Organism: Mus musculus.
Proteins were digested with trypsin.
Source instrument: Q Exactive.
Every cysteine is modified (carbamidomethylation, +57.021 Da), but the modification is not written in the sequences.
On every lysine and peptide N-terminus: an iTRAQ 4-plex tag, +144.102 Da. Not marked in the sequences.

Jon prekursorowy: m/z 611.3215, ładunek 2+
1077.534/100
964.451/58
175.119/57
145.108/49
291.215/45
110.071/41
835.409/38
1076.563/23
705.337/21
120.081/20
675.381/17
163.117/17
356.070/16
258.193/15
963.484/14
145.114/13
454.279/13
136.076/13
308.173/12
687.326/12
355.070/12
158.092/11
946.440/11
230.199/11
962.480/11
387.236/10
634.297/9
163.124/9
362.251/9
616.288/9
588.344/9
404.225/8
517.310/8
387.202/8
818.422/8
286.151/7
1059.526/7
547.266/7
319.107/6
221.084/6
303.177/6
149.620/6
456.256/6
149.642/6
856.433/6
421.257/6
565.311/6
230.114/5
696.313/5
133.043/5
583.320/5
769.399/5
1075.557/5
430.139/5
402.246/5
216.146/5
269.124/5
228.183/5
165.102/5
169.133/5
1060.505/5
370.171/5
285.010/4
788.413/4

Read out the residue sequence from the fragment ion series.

Precursor: m/z 611.3215; charge: 2+; neutral mass: 1220.628 Da.

y ladder (C-terminus first), start = water + proton (19.018):
y1 175.119: +156.101 = R
y2 303.177: +128.058 = Q
y3 404.225: +101.048 = T
y4 517.310: +113.085 = L/I
y5 588.344: +71.034 = A
y6 675.381: +87.037 = S
y7 835.409: +160.028 = C(+57.02)
y8 964.451: +129.042 = E
MH+ - last y ion: 257.18 = L/I with the terminal +144.10

In the b series, reading runs from the N-terminus and begins at a proton (1.007):
b1 258.193: +257.186 = L/I with the terminal +144.10
b2 387.236: +129.043 = E
b3 547.266: +160.030 = C(+57.02)
b4 634.297: +87.031 = S
b5 705.337: +71.040 = A
b6 818.422: +113.085 = L/I
(MH+ - H2O) less the final b ion: 385.20 = a stretch that the mass alone does not identify

The sequence assigned to this spectrum is LECSALTQR, and its computed mass is 1220.631 Da. Telling L from I takes more than these masses.

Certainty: confident
Labelled peaks: y1 175.12, y2 303.18, y3 404.23, y4 517.31, y5 588.34, y6 675.38, y7 835.41, y8 964.45, b1 258.19, b2 387.24, b3 547.27, b4 634.30, b5 705.34, b6 818.42, y1-NH3 158.09, y2-NH3 286.15, y3-NH3 387.20, y8-H2O 946.44, b4-H2O 616.29, b5-H2O 687.33, a1 230.20, int. CSA 319.11, Imm-C(cam) 133.04, cleaved tag 145.11